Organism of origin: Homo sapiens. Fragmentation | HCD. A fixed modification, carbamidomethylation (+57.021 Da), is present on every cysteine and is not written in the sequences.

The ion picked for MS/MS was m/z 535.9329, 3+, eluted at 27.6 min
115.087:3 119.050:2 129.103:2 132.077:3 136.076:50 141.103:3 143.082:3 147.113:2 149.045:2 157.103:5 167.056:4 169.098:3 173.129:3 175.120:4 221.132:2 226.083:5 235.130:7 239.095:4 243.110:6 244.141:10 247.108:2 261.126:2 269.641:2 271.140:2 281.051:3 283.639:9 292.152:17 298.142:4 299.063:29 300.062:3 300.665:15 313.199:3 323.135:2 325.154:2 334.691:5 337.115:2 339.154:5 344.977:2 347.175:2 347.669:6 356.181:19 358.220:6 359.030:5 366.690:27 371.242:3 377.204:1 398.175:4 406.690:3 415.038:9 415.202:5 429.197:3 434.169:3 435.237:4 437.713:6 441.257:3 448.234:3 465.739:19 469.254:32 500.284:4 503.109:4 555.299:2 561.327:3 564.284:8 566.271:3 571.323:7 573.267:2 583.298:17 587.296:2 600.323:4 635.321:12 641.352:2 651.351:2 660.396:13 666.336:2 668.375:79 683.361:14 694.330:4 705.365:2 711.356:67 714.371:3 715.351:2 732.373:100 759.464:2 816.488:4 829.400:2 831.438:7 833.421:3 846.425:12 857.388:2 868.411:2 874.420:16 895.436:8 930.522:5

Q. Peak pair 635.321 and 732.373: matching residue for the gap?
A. They sit 97.052 apart, and that matches proline (P) (residue mass 97.053).

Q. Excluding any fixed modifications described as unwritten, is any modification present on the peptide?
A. Yes. Modification entry: oxidation on M12.

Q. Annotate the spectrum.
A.
m/z 175.120: y1
m/z 435.237: y3
m/z 564.284: y4
m/z 635.321: y5
m/z 732.373: y6
m/z 366.690: y6^2+
m/z 895.436: y7
m/z 244.141: b2
m/z 469.254: b4
m/z 235.130: b4^2+
m/z 583.298: b5
m/z 292.152: b5^2+
m/z 711.356: b6
m/z 356.181: b6^2+
m/z 874.420: b7
m/z 437.713: b7^2+
m/z 371.242: y3-64
m/z 500.284: y4-64
m/z 571.323: y5-64
m/z 668.375: y6-64
m/z 715.351: y6-17
m/z 334.691: y6-64^2+
m/z 831.438: y7-64
m/z 566.271: b5-17
m/z 283.639: b5-17^2+
m/z 694.330: b6-17
m/z 347.175: b6-18^2+
m/z 347.669: b6-17^2+
m/z 857.388: b7-17
m/z 429.197: b7-17^2+
m/z 313.199: a3
m/z 441.257: a4
m/z 555.299: a5
m/z 683.361: a6
m/z 846.425: a7
m/z 141.103: int(PA-28)
m/z 169.098: int(PA)
m/z 243.110: int(QN)
m/z 261.126: int(YP)
m/z 298.142: int(PAE)
m/z 136.076: imm. Y

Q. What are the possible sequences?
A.
1. RSPQNQYPAELM[Oxidation]R (secure, 99%)

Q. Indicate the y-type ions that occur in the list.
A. y1, y3, y4, y5, y6 and y7.

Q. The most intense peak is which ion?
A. The peak at m/z 732.373 comes from y6, that is, the last 6 residues (PAELMR), charge 1+.